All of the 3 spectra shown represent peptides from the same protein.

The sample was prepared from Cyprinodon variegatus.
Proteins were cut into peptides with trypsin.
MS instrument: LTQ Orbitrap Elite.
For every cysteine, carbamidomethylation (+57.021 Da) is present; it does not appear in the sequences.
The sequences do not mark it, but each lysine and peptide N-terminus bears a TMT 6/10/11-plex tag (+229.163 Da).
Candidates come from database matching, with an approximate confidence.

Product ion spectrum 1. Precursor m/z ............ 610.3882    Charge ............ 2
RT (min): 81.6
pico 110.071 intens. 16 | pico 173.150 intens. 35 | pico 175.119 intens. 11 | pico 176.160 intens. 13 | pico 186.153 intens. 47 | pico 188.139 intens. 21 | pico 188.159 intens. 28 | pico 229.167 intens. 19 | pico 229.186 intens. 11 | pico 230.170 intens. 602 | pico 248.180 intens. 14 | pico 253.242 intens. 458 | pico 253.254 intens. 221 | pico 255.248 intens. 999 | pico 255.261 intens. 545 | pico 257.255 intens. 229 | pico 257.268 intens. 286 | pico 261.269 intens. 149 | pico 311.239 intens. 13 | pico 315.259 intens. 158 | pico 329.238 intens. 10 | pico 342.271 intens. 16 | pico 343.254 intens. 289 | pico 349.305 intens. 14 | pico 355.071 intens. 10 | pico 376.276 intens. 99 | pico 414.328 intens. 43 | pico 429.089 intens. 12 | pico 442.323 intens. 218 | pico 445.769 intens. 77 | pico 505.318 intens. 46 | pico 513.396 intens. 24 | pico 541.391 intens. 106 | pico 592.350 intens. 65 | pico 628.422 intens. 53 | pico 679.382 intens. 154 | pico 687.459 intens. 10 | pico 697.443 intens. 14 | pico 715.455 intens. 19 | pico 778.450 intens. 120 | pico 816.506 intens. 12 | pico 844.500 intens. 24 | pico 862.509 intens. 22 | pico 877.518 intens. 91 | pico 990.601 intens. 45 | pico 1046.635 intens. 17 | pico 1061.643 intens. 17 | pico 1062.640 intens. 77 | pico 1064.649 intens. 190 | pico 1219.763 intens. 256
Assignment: LVVSSEK
ID confidence: firm, 99%
Could also be: none in contention
Explained peaks: 376.28 = y1+ | 505.32 = y2+ | 592.35 = y3+ | 679.38 = y4+ | 778.45 = y5+ | 877.52 = y6+ | 343.25 = b1+ | 442.32 = b2+ | 541.39 = b3+ | 628.42 = b4+ | 715.46 = b5+ | 844.50 = b6+ | 697.44 = b5-H2O+ | 315.26 = a1+ | 414.33 = a2+ | 513.40 = a3+ | 687.46 = a5+ | 816.51 = a6+ | 1219.76 = parent+ | 230.17 = whole tag

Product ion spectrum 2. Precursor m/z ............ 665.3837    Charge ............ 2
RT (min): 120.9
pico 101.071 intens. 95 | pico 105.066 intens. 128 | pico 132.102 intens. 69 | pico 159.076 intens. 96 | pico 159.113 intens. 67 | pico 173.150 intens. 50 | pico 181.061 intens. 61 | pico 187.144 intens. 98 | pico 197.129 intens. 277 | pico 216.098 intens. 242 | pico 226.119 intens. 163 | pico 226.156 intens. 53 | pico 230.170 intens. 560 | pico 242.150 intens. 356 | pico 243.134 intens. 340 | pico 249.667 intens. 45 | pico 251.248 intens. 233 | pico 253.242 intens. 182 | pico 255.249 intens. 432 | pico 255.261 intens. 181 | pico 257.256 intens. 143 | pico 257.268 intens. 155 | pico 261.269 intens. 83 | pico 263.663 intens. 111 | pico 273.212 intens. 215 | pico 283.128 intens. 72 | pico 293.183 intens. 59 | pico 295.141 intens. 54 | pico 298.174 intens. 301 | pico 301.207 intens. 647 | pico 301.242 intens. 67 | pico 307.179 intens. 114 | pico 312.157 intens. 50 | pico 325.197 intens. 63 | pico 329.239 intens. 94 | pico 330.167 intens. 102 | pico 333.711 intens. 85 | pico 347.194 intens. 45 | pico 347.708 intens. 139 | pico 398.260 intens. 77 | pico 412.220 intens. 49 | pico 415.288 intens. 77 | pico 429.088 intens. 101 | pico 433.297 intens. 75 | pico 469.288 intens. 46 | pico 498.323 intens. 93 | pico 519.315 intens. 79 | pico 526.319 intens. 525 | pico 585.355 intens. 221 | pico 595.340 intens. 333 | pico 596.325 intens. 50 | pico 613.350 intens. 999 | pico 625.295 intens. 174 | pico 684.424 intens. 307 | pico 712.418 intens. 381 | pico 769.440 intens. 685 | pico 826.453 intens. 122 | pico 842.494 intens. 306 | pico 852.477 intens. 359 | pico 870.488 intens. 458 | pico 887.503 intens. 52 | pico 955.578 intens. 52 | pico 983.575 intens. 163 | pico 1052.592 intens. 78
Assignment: APQSVGTLSQI
ID confidence: firm, 99%
Could also be: none in contention
Explained peaks: 132.10 = y1+ | 347.19 = y3+ | 301.21 = b1+ | 398.26 = b2+ | 526.32 = b3+ | 613.35 = b4+ | 712.42 = b5+ | 769.44 = b6+ | 870.49 = b7+ | 983.58 = b8+ | 242.15 = y2-H2O+ | 243.13 = y2-NH3+ | 330.17 = y3-NH3+ | 595.34 = b4-H2O+ | 596.33 = b4-NH3+ | 852.48 = b7-H2O+ | 1052.59 = b9-H2O+ | 273.21 = a1+ | 498.32 = a3+ | 585.36 = a4+ | 684.42 = a5+ | 842.49 = a7+ | 955.58 = a8+ | 159.08 = internal-GT | 216.10 = internal-QS | 226.12 = internal-PQ | 412.22 = internal-PQSV | 101.07 = imm Q | 230.17 = whole tag

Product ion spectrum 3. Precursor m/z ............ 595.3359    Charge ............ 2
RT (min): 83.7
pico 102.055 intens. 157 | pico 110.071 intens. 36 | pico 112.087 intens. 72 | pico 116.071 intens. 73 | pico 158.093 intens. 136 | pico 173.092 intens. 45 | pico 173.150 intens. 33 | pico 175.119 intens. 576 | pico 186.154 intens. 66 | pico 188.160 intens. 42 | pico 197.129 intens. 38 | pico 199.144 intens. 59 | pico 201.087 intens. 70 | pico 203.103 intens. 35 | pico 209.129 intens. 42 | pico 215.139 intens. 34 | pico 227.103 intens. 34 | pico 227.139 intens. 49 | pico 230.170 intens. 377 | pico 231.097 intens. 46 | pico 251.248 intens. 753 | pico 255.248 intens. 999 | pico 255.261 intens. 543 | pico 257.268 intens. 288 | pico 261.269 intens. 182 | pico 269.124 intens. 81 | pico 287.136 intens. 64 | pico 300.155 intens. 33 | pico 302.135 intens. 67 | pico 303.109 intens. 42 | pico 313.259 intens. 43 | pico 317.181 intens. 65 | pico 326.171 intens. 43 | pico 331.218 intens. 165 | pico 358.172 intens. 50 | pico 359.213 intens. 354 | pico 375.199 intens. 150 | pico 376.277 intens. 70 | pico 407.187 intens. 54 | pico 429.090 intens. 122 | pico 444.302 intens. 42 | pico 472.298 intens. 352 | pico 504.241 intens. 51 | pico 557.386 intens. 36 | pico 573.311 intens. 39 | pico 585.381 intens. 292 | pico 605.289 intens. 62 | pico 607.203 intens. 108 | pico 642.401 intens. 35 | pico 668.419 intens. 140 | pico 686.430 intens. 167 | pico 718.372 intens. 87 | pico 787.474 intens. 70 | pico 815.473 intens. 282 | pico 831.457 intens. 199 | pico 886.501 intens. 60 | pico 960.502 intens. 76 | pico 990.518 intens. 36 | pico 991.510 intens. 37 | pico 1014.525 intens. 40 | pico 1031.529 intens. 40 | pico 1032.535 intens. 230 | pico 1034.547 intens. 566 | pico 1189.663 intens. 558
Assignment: ELLTEAER
ID confidence: firm, 99%
Could also be: none in contention
Explained peaks: 175.12 = y1+ | 375.20 = y3+ | 504.24 = y4+ | 605.29 = y5+ | 718.37 = y6+ | 831.46 = y7+ | 359.21 = b1+ | 472.30 = b2+ | 585.38 = b3+ | 686.43 = b4+ | 815.47 = b5+ | 886.50 = b6+ | 158.09 = y1-NH3+ | 287.14 = y2-NH3+ | 358.17 = y3-NH3+ | 668.42 = b4-H2O+ | 331.22 = a1+ | 444.30 = a2+ | 557.39 = a3+ | 787.47 = a5+ | 1189.66 = parent+ | 302.14 = internal-TEA | 102.06 = imm E | 112.09 = imm R-NH3 | 230.17 = whole tag

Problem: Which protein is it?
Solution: Kynurenine 3-monooxygenase (KMO, A0A3Q2CHD3).

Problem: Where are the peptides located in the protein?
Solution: ELLTEAER (120-127), LVVSSEK (454-460), APQSVGTLSQI (470-480).

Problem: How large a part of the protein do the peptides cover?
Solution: 5% of the protein: 26 of 480 residues.